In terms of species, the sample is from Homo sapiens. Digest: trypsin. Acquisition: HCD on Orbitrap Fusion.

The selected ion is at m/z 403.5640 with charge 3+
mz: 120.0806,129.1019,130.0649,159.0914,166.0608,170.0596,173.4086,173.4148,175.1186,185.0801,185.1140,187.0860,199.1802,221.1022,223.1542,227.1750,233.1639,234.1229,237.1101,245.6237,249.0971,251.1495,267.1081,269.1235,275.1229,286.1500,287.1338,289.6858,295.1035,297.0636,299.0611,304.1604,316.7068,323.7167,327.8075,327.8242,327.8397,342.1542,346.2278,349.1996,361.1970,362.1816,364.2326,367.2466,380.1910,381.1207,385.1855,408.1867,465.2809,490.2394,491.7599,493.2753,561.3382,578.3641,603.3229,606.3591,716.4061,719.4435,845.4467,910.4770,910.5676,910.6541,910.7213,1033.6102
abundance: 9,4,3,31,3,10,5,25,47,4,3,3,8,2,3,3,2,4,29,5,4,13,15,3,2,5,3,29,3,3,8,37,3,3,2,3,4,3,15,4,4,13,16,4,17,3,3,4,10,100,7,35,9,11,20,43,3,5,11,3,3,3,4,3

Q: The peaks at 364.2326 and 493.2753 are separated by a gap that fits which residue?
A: Peak-to-peak difference 129.0427; matches glutamate (E), residue mass 129.0426.

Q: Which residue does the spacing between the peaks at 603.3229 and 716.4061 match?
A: It works out to 113.0832, which fits leucine or isoleucine (L/I) (residue mass 113.0841).

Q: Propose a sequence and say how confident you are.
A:
1) LLHELLWER: 0.99

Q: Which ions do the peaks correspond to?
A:
mz,ion
175.1186,y1
304.1604,y2
490.2394,y3
245.6237,y3++
603.3229,y4
716.4061,y5
845.4467,y6
491.7599,y7++
227.1750,b2
364.2326,b3
493.2753,b4
606.3591,b5
719.4435,b6
286.1500,y2-H2O
287.1338,y2-NH3
237.1101,y3-NH3++
199.1802,a2
465.2809,a4
578.3641,a5
223.1542,LH-CO internal
249.0971,HE-H2O internal
251.1495,LH internal
267.1081,HE internal
362.1816,LHE-H2O internal
380.1910,LHE internal
159.0914,Imm-W

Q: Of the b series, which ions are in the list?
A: b2, b3, b4, b5 and b6.